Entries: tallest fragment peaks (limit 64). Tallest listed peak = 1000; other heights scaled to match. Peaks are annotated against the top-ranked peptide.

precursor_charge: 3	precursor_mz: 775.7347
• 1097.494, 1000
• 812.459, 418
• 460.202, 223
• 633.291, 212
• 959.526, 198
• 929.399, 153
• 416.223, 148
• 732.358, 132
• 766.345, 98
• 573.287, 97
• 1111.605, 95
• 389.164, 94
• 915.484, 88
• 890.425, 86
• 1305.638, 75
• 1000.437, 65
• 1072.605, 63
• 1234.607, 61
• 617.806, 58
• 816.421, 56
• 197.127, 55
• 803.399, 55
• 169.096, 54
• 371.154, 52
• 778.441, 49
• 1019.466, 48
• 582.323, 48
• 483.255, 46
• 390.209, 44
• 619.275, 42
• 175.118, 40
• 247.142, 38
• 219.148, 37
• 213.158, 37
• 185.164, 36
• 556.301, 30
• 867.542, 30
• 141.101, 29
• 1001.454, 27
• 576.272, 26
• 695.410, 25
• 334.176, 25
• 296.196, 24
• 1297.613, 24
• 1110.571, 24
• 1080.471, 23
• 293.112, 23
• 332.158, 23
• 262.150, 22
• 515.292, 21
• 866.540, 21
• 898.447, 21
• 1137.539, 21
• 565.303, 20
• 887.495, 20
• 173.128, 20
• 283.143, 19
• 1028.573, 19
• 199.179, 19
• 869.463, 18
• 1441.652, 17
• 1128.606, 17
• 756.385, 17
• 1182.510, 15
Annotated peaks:
* 1097.494 = y9
* 929.399 = y7
* 766.345 = y6
* 1111.605 = b11-H2O
* 915.484 = b9
* 1000.437 = y8
* 816.421 = b8
* 582.323 = internal PVTNAV
* 483.255 = internal PVTNA
* 390.209 = y3
* 619.275 = y5
* 175.118 = y1
* 334.176 = b3
* 1297.613 = y11
* 1080.471 = y9-NH3
* 332.158 = internal PAY
* 898.447 = y16++
* 887.495 = a9
* 1028.573 = b10
Best match: LGYPVTNAVITVPAYFNDSQR
Probability correct: 99%
Modifications: none
Molecular formula: C106H161N27O32
Calculated monoisotopic mass: 2324.1801 Da
Error: +0.9 ppm
Matched intensity: 41%
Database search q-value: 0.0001
Neutral mass: 2324.182 Da
Cleavage: one end was not made by the enzyme
Stretches of unproven order: L1-Y3, P4-V5, T6-A8, T11-V12, N17-D18, S19-Q20

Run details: The biological source of the sample is Homo sapiens. HCT116 cells, doxorubicin 1 µM and biotin 50 µM for 24 h, RIPA lysis, streptavidin bead enrichment of biotinylated proteins, on-bead trypsin digestion, label-free LC-MS/MS on Q Exactive (HCD). Recorded for this sample: strain: HCT116; material: cells; treatment: doxorubicin and biotin; dose: doxorubicin 1 µM; biotin 50 µM; time: 24 h; medium: McCoy's 5A with dialyzed FBS; extract: streptavidin enrichment of biotinylated proteins. The peptides result from digestion with trypsin. Acquired on Q Exactive. Fragments with a clear isotope pattern were recalculated as singly charged ions.